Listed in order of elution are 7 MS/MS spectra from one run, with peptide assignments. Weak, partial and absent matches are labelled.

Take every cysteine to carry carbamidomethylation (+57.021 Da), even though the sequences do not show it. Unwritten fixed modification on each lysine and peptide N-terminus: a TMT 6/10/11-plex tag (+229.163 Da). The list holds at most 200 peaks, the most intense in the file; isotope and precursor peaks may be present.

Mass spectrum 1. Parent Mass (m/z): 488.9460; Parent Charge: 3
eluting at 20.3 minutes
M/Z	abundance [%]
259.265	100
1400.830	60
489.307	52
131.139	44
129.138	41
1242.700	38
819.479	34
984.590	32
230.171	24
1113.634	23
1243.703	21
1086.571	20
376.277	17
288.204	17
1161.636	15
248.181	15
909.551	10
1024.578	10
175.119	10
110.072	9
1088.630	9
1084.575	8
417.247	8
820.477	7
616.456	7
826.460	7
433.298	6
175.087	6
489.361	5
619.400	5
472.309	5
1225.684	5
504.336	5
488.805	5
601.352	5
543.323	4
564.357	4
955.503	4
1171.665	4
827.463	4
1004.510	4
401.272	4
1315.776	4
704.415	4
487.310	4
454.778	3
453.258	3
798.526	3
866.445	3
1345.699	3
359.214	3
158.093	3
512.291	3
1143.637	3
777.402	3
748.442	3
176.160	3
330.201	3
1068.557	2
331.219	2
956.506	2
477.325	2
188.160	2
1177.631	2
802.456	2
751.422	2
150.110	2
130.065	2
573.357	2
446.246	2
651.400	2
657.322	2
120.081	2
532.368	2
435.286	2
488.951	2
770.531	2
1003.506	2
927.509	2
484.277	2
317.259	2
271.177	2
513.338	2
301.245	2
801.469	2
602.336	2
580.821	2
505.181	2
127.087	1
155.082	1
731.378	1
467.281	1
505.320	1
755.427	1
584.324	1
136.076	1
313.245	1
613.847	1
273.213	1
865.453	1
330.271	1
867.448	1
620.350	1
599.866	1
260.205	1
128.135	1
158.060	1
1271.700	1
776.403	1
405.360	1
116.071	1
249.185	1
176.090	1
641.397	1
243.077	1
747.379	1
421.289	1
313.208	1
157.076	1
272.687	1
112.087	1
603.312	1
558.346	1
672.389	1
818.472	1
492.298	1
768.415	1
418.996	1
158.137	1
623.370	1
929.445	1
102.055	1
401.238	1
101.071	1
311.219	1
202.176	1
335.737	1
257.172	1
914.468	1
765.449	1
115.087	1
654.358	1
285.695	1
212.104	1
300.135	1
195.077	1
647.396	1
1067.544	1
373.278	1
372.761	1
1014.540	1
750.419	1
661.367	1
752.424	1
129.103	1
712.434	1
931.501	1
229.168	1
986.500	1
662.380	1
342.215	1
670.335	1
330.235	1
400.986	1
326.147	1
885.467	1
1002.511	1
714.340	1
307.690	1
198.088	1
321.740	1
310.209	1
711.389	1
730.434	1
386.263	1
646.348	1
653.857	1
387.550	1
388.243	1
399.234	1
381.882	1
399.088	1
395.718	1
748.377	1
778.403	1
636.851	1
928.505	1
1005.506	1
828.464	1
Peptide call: M(ox)KQADELR
Probability: 0.90
Identified fragments: Q immonium at 101.071; E immonium at 102.055; R-NH3 immonium at 112.087; tag reporter at 128.135; tag reporter at 129.138; tag reporter at 131.139; y1-NH3 at 158.093; y1 at 175.119; tag ion at 230.171; y2-NH3 at 271.177; y2 at 288.204; y3-H2O at 399.234; y3 at 417.247; b4^2 at 467.281; p^3 at 488.951; y5 at 603.312; b7-H2O^2 at 636.851; y6-NH3 at 714.340; b3-CH4SO at 798.526; b5-CH4SO at 984.590; y7 at 1088.630; b6-CH4SO at 1113.634; b6 at 1177.631

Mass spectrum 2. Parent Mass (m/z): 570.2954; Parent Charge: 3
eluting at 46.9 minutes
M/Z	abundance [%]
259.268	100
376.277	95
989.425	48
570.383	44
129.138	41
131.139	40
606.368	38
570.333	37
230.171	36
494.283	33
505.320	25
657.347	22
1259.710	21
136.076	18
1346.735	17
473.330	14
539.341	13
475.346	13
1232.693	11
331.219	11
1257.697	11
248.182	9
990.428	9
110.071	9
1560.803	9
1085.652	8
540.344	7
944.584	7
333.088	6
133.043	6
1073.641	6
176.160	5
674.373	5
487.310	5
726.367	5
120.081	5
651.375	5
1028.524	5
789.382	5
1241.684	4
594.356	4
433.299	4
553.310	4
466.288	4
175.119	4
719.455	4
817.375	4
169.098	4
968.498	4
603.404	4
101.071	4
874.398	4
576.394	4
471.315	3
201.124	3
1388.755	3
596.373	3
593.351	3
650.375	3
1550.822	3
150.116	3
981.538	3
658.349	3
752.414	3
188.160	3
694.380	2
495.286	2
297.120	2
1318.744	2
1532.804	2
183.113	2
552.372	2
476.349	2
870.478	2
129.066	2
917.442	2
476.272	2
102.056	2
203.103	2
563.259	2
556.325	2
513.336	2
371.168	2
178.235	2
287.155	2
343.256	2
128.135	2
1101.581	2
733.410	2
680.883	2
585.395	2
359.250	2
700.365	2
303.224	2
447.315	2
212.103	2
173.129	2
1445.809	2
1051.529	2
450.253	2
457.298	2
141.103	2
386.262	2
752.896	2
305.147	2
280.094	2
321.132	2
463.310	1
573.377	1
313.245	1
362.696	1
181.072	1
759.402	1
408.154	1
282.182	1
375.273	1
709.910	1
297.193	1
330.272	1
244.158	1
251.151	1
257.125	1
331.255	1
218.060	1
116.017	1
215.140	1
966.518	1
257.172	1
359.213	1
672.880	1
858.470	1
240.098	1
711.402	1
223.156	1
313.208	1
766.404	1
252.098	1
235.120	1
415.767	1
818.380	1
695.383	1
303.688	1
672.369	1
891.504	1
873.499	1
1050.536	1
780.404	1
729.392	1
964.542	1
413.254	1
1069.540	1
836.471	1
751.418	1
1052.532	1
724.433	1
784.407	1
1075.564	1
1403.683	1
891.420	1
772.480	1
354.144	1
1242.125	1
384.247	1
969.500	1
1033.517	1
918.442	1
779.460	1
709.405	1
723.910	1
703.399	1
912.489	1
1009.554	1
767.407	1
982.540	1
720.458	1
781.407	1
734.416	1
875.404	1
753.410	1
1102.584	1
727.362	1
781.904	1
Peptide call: no reliable match
A peptide near this m/z would explain some peaks: TYYCGDITEK (3+, m/z 569.96): y1 at 376.277; b2 at 494.283; y2 at 505.320; y3 at 606.368; b3 at 657.347; y4 at 719.455; b4 at 817.375; b5 at 874.398; y6 at 891.504; b6 at 989.425; y7 at 1051.529

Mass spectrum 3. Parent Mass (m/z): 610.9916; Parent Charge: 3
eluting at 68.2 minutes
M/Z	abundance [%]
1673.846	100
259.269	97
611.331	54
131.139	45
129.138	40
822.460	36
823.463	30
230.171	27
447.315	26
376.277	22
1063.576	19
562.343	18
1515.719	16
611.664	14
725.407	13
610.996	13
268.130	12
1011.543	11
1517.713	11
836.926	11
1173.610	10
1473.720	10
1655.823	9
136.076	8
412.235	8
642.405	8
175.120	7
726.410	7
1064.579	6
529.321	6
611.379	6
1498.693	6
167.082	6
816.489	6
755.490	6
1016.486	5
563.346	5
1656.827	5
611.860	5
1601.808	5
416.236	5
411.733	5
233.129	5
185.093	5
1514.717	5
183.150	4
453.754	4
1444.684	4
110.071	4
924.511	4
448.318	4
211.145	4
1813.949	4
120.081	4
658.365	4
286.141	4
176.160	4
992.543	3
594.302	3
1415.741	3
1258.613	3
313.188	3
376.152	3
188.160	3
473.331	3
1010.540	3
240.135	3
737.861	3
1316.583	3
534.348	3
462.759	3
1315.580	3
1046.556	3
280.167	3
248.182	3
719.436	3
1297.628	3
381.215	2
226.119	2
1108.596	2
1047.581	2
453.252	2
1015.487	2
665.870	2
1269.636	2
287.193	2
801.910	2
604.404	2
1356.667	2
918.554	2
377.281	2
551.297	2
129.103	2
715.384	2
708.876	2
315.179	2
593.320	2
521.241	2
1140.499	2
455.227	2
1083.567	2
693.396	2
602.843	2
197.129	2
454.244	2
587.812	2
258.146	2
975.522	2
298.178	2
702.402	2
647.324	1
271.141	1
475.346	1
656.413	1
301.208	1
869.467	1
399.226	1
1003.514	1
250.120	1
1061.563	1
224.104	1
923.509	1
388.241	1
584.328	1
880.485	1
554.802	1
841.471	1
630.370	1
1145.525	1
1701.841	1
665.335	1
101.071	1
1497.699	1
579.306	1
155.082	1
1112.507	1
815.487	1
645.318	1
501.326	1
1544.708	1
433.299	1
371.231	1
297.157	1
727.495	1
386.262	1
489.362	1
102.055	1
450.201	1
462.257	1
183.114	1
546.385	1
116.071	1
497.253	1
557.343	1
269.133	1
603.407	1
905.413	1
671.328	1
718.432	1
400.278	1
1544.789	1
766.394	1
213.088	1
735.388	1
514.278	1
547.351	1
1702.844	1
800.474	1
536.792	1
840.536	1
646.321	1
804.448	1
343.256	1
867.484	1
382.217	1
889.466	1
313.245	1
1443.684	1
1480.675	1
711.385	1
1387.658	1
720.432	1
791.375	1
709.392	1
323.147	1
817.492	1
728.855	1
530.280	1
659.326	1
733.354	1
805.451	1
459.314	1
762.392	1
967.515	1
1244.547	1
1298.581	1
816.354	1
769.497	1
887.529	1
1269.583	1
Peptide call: unidentified

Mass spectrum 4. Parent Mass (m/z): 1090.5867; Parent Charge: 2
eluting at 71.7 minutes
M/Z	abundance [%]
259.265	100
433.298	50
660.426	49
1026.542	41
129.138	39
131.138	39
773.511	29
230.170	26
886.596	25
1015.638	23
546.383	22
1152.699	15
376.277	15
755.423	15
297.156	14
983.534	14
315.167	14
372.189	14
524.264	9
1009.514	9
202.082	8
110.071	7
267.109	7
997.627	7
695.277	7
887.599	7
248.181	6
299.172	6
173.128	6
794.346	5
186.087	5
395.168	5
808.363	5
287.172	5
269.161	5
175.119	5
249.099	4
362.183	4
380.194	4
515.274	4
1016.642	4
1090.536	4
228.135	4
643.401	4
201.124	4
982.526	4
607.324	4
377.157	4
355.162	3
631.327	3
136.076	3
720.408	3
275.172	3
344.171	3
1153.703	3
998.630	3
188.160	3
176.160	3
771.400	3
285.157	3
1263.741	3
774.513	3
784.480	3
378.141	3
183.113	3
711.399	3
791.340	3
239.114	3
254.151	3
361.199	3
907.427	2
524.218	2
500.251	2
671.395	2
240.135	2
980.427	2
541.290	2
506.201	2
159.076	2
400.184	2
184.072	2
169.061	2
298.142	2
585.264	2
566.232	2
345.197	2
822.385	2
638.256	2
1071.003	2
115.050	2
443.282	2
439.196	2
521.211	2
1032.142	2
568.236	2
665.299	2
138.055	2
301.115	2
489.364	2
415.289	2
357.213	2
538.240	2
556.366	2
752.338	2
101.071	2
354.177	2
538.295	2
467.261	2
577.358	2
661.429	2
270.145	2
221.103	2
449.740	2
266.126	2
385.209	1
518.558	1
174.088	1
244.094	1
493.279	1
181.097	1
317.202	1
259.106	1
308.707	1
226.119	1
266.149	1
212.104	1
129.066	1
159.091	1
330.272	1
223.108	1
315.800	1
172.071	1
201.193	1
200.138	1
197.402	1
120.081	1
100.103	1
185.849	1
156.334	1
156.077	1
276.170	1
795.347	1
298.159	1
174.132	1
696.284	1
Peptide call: not identified

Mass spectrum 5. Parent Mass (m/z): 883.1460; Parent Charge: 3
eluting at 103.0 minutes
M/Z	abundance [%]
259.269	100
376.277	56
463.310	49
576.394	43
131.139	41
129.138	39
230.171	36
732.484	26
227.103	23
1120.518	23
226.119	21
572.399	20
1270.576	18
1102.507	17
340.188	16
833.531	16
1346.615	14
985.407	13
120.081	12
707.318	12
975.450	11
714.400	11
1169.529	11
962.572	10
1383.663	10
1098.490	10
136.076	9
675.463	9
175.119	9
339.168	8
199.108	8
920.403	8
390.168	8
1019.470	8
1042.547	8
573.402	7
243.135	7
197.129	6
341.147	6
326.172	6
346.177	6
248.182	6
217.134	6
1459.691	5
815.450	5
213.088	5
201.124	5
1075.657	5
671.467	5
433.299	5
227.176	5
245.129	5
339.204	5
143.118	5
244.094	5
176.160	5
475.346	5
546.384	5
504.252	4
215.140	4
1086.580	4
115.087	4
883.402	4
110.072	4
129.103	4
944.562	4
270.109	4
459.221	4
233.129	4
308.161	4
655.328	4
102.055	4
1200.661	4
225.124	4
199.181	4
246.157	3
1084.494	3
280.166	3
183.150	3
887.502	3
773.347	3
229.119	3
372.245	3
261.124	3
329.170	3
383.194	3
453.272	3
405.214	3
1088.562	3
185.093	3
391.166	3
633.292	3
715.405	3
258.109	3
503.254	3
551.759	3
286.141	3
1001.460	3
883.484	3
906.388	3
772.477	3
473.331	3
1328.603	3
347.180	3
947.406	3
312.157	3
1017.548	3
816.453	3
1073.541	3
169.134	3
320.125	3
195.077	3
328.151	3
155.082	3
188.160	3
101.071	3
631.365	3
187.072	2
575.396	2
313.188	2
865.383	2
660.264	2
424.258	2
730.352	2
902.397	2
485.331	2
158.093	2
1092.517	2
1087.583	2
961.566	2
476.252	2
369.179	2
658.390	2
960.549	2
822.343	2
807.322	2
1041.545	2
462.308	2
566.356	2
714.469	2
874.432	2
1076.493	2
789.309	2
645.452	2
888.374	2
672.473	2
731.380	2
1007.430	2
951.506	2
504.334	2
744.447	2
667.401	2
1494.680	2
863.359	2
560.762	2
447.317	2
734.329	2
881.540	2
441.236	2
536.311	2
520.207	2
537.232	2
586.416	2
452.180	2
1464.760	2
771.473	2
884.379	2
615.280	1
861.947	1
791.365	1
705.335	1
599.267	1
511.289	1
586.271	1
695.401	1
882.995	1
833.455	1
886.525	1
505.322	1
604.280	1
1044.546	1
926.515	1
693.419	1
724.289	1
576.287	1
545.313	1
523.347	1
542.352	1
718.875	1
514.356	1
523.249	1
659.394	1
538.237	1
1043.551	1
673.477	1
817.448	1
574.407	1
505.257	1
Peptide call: no reliable match

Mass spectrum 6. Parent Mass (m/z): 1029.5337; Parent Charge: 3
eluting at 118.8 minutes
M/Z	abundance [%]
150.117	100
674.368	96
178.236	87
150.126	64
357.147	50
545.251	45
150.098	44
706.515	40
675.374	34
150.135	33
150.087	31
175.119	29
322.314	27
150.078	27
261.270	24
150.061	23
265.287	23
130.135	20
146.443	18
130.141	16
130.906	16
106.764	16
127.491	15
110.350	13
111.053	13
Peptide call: no confident match

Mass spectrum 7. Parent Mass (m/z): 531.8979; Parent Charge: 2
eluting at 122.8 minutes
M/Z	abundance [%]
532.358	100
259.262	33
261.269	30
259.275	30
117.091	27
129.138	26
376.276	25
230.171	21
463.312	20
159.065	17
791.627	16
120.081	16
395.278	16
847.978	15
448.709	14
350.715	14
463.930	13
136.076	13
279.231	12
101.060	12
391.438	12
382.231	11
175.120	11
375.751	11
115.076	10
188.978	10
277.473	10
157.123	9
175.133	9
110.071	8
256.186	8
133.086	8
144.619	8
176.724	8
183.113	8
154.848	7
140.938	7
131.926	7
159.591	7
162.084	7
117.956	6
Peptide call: no confident match

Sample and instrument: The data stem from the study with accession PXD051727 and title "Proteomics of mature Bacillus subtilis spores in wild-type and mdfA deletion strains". Organism: Bacillus subtilis PY79. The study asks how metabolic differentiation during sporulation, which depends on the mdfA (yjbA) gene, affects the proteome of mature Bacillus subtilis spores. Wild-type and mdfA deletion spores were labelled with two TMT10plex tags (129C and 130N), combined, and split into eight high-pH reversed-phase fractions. The sample: strain: PY79; material: mature spores; extract: high pH reversed-phase peptide fraction; fraction: 3. Digestion: trypsin. The instrument used was Orbitrap Fusion.